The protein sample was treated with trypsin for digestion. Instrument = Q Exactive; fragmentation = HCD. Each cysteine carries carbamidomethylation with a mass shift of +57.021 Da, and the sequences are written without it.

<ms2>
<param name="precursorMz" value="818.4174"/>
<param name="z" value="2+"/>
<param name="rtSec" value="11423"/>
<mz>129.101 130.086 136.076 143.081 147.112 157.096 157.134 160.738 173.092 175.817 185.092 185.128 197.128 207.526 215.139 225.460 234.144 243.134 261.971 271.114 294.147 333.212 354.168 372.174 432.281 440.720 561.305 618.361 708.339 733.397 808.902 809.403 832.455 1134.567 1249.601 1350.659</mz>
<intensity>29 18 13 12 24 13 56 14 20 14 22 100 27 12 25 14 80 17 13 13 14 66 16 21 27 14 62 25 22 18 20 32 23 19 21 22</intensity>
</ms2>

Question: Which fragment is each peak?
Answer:
| m/z | ion |
|---|---|
| 147.112 | y1 +K |
| 234.144 | y2 +S |
| 333.212 | y3 +V |
| 432.281 | y4 +V |
| 618.361 | y5 +W |
| 832.455 | y7 +VD |
| 1134.567 | y10 +NST |
| 1249.601 | y11 +D |
| 1350.659 | y12 +T |
| 185.128 | b2 +IA |
| 129.101 | y1-H2O |
| 130.086 | y1-NH3 |
| 157.134 | a2 |
| 809.403 | parent-H2O++ |
| 173.092 | internal AT |

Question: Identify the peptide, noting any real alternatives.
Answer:
- IATTDNSTVDWVVSK: 0.99

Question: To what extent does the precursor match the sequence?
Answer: The theoretical m/z is 818.4149, which gives an error of +3.1 ppm.

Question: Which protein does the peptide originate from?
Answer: Epidermal growth factor receptor substrate 15-like 1 (TRIADDRAFT_58856, B3S3V2, Trichoplax adhaerens), residues 198 to 212.